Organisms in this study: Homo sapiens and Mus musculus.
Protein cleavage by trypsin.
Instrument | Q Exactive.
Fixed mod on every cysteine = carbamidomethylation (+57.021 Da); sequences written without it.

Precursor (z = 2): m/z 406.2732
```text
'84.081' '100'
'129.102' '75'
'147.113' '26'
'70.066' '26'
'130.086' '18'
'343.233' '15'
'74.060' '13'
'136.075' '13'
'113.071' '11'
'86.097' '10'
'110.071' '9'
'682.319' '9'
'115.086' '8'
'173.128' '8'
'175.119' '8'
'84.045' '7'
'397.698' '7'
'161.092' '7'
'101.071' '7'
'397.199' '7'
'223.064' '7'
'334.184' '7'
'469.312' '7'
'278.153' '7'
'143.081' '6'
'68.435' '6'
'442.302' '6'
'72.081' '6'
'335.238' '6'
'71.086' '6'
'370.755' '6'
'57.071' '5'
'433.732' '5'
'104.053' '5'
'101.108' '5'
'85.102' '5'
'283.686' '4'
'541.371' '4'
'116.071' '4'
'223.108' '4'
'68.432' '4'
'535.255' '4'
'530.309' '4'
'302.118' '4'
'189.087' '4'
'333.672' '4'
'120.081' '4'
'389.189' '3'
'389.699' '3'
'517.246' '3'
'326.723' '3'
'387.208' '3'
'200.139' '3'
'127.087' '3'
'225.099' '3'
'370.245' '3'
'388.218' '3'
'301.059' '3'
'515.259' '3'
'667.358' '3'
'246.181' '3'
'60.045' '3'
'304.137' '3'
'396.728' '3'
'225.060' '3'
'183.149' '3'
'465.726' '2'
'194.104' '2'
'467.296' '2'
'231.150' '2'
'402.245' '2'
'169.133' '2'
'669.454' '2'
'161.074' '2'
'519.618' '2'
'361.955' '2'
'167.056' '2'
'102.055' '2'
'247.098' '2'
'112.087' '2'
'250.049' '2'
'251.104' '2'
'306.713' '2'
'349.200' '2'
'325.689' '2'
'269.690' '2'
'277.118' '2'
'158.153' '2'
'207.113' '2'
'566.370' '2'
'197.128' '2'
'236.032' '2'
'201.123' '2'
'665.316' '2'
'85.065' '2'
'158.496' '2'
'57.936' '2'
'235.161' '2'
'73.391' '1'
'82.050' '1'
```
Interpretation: AAKVVPVK, probability 99%
Mods: none
Formula: C38H70N10O9
Calculated monoisotopic mass: 810.5327 Da
Precursor mass error: -1.1 ppm
Matched intensity: 51%
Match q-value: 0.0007
Species: Homo sapiens
Precursor neutral mass: 810.532 Da
Fragment ions: y1 147.113, y2 246.181, y3 343.233, y4 442.302, y5 541.371, y6 2+ 335.238, y7 2+ 370.755, b2 143.081, b4 370.245, b5 469.312, b5 2+ 235.161, b6 566.370, b6 2+ 283.686, y1-H2O 129.102, y1-NH3 130.086, y6-NH3 2+ 326.723, a2 115.086, Imm-P 70.066, Imm-V 72.081, Imm-K-NH3 84.081, Imm-K 101.108